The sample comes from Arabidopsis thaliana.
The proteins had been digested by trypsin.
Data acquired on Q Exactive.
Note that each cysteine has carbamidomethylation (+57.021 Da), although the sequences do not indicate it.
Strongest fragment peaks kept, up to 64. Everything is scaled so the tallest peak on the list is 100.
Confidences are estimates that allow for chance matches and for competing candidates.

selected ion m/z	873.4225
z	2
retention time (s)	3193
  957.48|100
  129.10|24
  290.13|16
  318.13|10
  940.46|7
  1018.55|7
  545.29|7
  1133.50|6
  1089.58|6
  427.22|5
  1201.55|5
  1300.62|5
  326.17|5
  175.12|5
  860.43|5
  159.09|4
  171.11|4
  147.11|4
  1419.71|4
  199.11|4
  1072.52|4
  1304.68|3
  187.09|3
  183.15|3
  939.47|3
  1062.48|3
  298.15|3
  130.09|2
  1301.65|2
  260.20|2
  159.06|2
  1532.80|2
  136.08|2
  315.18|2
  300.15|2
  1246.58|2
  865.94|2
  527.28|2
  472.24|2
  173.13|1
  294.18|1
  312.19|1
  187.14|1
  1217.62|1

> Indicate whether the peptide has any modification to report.
Negative.

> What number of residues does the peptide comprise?
14 amino acid residues.

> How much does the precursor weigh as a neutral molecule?
Mass (neutral) 1744.830 Da, computed as (m/z − 1.00728) × 2.

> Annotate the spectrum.
  175.12 y1
  860.43 y7
  957.48 y8
  1072.52 y9
  1201.55 y10
  1300.62 y11
  318.13 b2
  545.29 b4
  939.47 y8-18
  940.46 y8-17
  527.28 b4-18
  290.13 a2
  315.18 internal WK
  472.24 internal KVED
  159.09 immonium W

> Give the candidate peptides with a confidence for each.
MWKVEDPPSCEVIR (confidence 99%)

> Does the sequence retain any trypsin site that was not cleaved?
Total missed: 1 (after K3).